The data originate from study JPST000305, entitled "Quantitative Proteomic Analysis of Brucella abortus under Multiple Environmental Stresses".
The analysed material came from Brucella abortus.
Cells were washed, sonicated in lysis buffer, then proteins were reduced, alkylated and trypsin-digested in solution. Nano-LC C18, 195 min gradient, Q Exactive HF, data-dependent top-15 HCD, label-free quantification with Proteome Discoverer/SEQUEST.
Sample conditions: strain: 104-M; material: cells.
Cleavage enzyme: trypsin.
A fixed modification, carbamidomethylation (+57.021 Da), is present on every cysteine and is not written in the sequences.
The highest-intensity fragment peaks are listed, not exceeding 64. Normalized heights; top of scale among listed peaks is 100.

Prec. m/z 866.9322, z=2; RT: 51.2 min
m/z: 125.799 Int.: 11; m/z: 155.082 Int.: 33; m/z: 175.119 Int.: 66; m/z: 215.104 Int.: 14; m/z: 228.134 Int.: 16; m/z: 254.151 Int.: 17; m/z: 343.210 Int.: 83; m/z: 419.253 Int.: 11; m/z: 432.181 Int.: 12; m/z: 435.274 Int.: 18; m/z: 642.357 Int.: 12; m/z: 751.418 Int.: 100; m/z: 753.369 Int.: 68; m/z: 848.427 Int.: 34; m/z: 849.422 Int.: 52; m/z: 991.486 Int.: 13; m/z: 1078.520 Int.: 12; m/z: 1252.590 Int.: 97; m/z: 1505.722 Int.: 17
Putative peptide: LNPGVSSSSFDLADPAR (90%)
Modifications: none
Calculated monoisotopic mass: 1731.8428 Da
Cleavages seen: 7 of 16
From protein: Carboxynorspermidine/carboxyspermidine decarboxylase (nspC, Q57F25)
Observed mass: 1731.850 Da
Residues whose order the peaks leave open: L1-N2, P3-V5, S9-D11, L12-D14, P15-A16
Fragment ions:
ion	m/z
int(PG)	155.082
y(1)	175.119
b(2)	228.134
int(PGV)	254.151
y(3)	343.210
y(6)	642.357
y(15)++	753.369
y(9)	991.486
y(10)	1078.520
y(12)	1252.590
y(15)	1505.722